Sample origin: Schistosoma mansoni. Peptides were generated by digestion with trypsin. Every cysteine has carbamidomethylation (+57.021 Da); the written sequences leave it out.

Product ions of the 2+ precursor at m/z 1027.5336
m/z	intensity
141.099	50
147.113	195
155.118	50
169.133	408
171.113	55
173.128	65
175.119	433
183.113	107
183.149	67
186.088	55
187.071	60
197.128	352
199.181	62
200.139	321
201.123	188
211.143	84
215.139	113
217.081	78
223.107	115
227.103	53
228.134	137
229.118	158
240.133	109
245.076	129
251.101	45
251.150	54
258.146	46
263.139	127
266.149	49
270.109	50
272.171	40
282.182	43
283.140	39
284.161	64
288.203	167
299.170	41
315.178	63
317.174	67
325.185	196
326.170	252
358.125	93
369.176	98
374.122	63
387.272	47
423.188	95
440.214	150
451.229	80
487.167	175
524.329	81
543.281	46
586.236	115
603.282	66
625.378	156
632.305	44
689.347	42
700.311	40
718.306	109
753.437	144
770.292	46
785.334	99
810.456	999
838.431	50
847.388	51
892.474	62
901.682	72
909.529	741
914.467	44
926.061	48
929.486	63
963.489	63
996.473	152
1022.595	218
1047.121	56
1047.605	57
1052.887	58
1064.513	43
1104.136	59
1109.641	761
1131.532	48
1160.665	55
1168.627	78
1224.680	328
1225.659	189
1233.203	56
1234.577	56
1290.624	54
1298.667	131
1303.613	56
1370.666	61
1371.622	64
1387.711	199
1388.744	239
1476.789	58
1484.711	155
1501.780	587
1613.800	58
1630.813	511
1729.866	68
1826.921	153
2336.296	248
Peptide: NLPVENYDSLVGGATHVLR
Chance of being right: 0.99
Other possibilities: none
PTMs: none
Elemental formula: C90H144N26O29
Monoisotopic mass: 2053.0593 Da
Mass error: -3.2 ppm
Matched intensity: 61%
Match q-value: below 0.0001
Organism: Schistosoma mansoni
Peak annotations: 169.133 (internal PV-CO) | 173.128 (internal SL-CO) | 175.119 (y1+) | 183.113 (internal SL-H2O) | 183.149 (internal LP-CO) | 186.088 (internal GGA) | 197.128 (internal PV) | 200.139 (a2+) | 201.123 (internal SL) | 211.143 (internal LP) | 228.134 (b2+) | 229.118 (internal VE) | 288.203 (y2+) | 325.185 (b3+) | 326.170 (internal PVE) | 387.272 (y3+) | 440.214 (internal PVEN) | 524.329 (y4+) | 625.378 (y5+) | 718.306 (internal PVENYD) | 753.437 (y7+) | 810.456 (y8+) | 909.529 (y9+) | 1022.595 (y10+) | 1109.641 (y11+) | 1224.680 (y12+) | 1387.711 (y13+) | 1501.780 (y14+) | 1613.800 (y15-NH3+) | 1630.813 (y15+) | 1729.866 (y16+) | 1826.921 (y17+)